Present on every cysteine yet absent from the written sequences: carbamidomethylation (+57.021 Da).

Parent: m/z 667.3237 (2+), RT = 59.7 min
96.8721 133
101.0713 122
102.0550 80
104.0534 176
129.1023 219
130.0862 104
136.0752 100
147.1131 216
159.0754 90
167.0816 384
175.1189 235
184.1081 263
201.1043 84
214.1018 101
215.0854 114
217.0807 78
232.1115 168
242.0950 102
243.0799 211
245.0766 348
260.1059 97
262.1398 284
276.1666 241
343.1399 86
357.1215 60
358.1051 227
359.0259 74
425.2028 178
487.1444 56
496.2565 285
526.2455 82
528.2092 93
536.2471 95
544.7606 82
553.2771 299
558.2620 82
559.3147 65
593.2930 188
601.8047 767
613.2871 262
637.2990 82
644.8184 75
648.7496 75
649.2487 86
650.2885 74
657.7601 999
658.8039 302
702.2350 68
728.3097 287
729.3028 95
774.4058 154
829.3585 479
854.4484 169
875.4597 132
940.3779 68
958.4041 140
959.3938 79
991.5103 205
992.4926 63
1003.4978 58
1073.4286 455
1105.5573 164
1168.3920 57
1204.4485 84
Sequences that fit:
#1 TGGDQTSQAALER: probable, 90%
Modified residues: none; Matched intensity: 11%; Precursor neutral mass: 1332.633 Da; Stretches of unproven order: T1-G2, G3-D4, S7-Q8, A9-E12
Identified fragments: 101.07 = Imm-Q, 102.06 = Imm-E, 159.08 = b2, 175.12 = y1, 559.31 = y5, 658.80 = prec-NH3²⁺, 774.41 = y7, 875.46 = y8, 1003.50 = y9

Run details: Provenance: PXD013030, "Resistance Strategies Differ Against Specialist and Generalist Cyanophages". Sample conditions: organism: Synechococcus; treatment: cyanophage infection. The digest was prepared with trypsin. Instrument: Q Exactive (fragmentation by HCD).